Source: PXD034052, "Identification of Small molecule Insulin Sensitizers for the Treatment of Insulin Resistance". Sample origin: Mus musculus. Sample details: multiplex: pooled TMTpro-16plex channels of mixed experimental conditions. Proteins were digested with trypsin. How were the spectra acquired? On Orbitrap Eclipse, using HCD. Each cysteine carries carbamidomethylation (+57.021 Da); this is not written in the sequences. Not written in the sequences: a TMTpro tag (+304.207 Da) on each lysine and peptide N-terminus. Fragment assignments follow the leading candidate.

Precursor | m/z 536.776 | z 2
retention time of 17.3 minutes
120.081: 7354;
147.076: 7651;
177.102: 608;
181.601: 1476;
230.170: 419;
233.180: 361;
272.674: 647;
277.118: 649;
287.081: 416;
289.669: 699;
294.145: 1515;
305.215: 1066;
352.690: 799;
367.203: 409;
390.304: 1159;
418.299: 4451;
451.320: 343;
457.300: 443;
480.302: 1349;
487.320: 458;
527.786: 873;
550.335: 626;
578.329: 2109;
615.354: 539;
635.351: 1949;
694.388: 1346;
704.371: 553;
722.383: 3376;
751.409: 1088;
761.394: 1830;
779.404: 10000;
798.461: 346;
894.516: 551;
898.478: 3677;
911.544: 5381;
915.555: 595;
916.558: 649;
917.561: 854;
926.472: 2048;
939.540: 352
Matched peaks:
- 779.404: b5
- 147.076: y1
- 120.081: imm. F
- 418.299: b1
- 898.478: a6
- 722.383: b4
- 578.329: b2
- 926.472: b6
- 635.351: b3
- 761.394: b5-18
- 294.145: y2
- 694.388: a4
- 390.304: a1
- 751.409: a5
- 305.215: cleaved tag
- 277.118: y2-17
- 550.335: a2
- 704.371: b4-18
Leading candidate: LCGSGFQ
Estimated confidence: 99%
Chemical formula: C40[13C]7H74N10[15N]2O14S
Specificity: one end was not made by the enzyme
Stretches of unproven order: none